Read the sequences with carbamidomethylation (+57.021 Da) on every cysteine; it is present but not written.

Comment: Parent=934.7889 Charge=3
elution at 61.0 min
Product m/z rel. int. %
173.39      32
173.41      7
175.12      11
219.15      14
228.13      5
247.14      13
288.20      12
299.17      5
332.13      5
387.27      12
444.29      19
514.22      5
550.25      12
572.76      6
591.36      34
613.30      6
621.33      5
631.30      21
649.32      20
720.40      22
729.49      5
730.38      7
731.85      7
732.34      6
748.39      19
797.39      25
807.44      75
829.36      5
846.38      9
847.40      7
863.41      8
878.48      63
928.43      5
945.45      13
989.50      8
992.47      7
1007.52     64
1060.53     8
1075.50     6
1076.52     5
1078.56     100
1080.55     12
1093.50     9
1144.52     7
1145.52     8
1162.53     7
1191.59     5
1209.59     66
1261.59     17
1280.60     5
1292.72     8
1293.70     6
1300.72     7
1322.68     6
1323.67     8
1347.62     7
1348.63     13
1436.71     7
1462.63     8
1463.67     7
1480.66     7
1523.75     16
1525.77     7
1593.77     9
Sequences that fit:
  FVSTDVVDETSVSNLMAEASEFGVIR | firm, 99%
Mods: none
Calculated monoisotopic mass: 2801.3429 Da
Mass error: +0.7 ppm
Bond coverage: 20 of 25
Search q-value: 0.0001
Taxon: Ferrimicrobium acidiphilum
Neutral mass: 2801.345 Da
Marked peaks:
175.12 y1
288.20 y2
387.27 y3
444.29 y4
591.36 y5
720.40 y6
807.44 y7
878.48 y8
1007.52 y9
1078.56 y10
1209.59 y11
1322.68 y12
1436.71 y13
1523.75 y14
247.14 b2
550.25 b5
649.32 b6
748.39 b7
863.41 b8
1093.50 b10
1593.77 b15
989.50 y9-H2O
1060.53 y10-H2O
1191.59 y11-H2O
631.30 b6-H2O
730.38 b7-H2O
1075.50 b10-H2O
1162.53 b11-H2O
1261.59 b12-H2O
1348.63 b13-H2O
1463.67 b14-NH3
219.15 a2
621.33 a6
228.13 int. NL
332.13 int. MAE
1323.67 y12 13C

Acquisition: The sample was taken from Ferrimicrobium acidiphilum DSM 19497. Conditions of this sample: run type: fraction series; strain: DSM 19497; material: cells; fraction: basic reverse phase fraction 12. The protease used was trypsin. Instrument: Orbitrap Fusion, HCD.